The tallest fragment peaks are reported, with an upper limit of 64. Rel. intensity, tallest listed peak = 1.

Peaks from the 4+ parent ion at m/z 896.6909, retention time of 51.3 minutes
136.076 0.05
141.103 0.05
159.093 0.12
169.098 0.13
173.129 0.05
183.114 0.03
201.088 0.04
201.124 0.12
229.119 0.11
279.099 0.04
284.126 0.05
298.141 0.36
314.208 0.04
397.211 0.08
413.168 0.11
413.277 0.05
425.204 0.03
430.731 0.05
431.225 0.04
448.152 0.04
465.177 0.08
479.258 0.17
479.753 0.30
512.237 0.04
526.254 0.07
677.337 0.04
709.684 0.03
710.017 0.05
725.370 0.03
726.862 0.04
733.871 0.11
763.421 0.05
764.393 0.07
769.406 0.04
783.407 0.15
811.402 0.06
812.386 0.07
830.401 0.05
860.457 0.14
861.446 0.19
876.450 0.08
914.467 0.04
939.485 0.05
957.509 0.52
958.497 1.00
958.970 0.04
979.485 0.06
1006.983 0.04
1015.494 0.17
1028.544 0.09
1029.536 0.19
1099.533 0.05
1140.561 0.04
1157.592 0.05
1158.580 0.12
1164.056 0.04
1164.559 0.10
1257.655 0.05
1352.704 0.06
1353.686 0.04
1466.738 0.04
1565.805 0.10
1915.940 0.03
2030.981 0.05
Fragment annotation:
y(3) 425.20
y(6) 764.39
y(7) 861.45
y(7)²⁺ 431.23
y(8) 958.50
y(8)²⁺ 479.75
y(9) 1029.54
y(10) 1158.58
y(11) 1257.66
b(2) 201.12
b(9) 979.49
b(12) 1352.70
b(13) 1466.74
b(13)²⁺ 733.87
b(14) 1565.81
b(14)²⁺ 783.41
b(15)²⁺ 876.45
b(17)²⁺ 1015.49
b(19)²⁺ 1099.53
b(20)²⁺ 1164.06
y(10)-H2O 1140.56
y(20)-NH3²⁺ 1164.56
b(2)-H2O 183.11
b(4)-H2O 397.21
b(5)-H2O 512.24
b(13)-NH3²⁺ 725.37
b(17)-NH3²⁺ 1006.98
a(2) 173.13
int PA-CO 141.10
int PA 169.10
int AE 201.09
int EV 229.12
int YD 279.10
int DPA 284.13
int PAE 298.14
int DPAE 413.17
int WYD 465.18
int PAEVE 526.25
Y immonium 136.08
W immonium 159.09
Match: ISVDDALQHPYINVWYDPAEVEAPPPQ(deam)IYDK
Est. probability: 0.99
Alternatives: none in contention
Mods: deamidation on Q27 | Mass error: +4.2 ppm | Matched intensity: 72% | Backbone bonds with an ion: 15 of 30 | Measured neutral mass: 3582.734 Da

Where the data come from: The biological material was derived from Homo sapiens. Proteolytic enzyme: trypsin. Tandem mass spectra were obtained by HCD.